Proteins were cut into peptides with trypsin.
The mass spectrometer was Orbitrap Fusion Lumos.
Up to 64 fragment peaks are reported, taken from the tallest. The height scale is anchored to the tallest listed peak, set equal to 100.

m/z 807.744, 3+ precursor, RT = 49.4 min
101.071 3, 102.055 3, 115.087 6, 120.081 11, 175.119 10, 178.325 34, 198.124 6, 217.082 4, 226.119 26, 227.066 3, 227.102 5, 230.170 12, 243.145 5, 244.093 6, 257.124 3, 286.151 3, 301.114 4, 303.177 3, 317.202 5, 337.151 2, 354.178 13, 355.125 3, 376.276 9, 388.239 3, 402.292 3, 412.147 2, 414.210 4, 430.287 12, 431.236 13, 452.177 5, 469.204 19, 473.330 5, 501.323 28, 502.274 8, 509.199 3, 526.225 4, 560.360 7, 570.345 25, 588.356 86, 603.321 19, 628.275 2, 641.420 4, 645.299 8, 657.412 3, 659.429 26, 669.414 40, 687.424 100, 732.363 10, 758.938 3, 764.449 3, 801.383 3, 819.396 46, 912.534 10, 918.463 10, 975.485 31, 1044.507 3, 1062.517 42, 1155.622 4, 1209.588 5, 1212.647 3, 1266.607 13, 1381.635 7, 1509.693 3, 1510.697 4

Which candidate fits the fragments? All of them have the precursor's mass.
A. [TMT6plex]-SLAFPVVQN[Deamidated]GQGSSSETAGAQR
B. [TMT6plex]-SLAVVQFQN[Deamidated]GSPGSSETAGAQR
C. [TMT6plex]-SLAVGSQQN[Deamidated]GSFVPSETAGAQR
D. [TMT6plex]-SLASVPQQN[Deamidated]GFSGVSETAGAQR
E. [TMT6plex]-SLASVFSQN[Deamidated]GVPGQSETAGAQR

D = [TMT6plex]-SLASVPQQN[Deamidated]GFSGVSETAGAQR.

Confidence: confident
Ion assignments:
687.424	b5
588.356	b4
819.396	y8
1062.517	y11
669.414	b5-H2O
975.485	y10
501.323	b3
226.119	internal PQ
659.429	a5
570.345	b4-H2O
469.204	internal PQQN[Deamidated]
603.321	y6
1266.607	y13
431.236	y4
354.178	internal PQQ
230.170	intact tag
430.287	b2
120.081	Imm-F
175.119	y1
918.463	y9
732.363	y7
912.534	b7
502.274	y5
560.360	a4
1381.635	y14
198.124	internal PQ-CO
244.093	internal QN[Deamidated]
1209.588	y12
317.202	b1
473.330	a3
301.114	internal QN[Deamidated]G
1510.697	y15+i
526.225	internal PQQN[Deamidated]G
217.082	internal SE
414.210	y4-NH3
1155.622	b9
1212.647	b10
1044.507	y11-H2O
801.383	y8-H2O
286.151	y2-NH3
303.177	y2
402.292	a2
257.124	internal QQ
102.055	Imm-E
101.071	Imm-Q
1509.693	y15